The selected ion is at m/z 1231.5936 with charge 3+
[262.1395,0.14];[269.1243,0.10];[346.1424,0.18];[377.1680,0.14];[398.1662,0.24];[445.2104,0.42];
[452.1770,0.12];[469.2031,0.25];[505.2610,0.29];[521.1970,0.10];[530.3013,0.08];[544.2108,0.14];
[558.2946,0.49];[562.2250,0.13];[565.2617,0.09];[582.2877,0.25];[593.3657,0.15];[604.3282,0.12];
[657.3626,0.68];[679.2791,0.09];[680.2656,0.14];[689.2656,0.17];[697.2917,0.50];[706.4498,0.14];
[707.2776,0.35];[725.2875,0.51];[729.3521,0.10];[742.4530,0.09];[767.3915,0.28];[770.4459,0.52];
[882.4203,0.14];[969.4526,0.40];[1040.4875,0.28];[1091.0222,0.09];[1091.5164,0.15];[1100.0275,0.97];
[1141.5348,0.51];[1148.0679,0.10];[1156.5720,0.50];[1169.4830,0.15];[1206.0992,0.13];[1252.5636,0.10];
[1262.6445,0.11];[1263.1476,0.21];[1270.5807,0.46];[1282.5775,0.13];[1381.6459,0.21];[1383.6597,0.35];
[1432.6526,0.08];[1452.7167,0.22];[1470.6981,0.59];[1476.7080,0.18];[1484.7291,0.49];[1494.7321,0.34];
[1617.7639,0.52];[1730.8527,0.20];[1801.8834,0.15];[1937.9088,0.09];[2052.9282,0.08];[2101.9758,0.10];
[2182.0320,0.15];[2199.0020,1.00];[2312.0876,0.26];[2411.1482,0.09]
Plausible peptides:
- YSGSSGWPTM(ox)VLVLPGNEALFSLETASDYVKDDK (99%)
Modifications: oxidation on M10 | Calculated monoisotopic mass: 3691.7604 Da | Precursor mass error: -0.4 ppm | Intensity explained: 77% | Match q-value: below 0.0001 | Precursor neutral mass: 3691.759 Da
Marked peaks: y2 (262.14), int. PGN (269.12), int. PTM(ox) (346.14), y3 (377.17), int. PGNE (398.17), int. PTM(ox)V (445.21), int. PGNEA (469.20), y4 (505.26), b6-H2O (521.20), int. PTM(ox)VL (558.29), int. PGNEAL (582.29), y5 (604.33), int. PTM(ox)VLV (657.36), a7 (697.29), b7-H2O (707.28), b7 (725.29), y6 (767.39), y7 (882.42), y8 (969.45), y9 (1040.49), y20-H2O++ (1091.02), y20-NH3++ (1091.52), y20++ (1100.03), y10 (1141.53), y21++ (1156.57), b11 (1169.48), y22++ (1206.10), y11-H2O (1252.56), y23++ (1262.64), y23++ iso1 (1263.15), y11 (1270.58), b12 (1282.58), b13 (1381.65), y12 (1383.66), y13 (1470.70), b14-H2O (1476.71), y27++ (1484.73), b14 (1494.73), y14 (1617.76), y15 (1730.85), y16 (1801.88), y19 (2101.98), y20-NH3 (2182.03)

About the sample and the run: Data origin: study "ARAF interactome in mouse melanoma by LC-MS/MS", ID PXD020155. The sample comes from Mus musculus. Recorded for this sample: strain: NRAS-mutated mouse melanoma cells; material: cultured melanoma cells; medium: HAM F-12 with 10% fetal bovine serum; extract: anti-ARAF immunoprecipitation, on-bead tryptic digest. Protease used: trypsin. Instrument used: Q Exactive HF-X. Fragmentation used: HCD.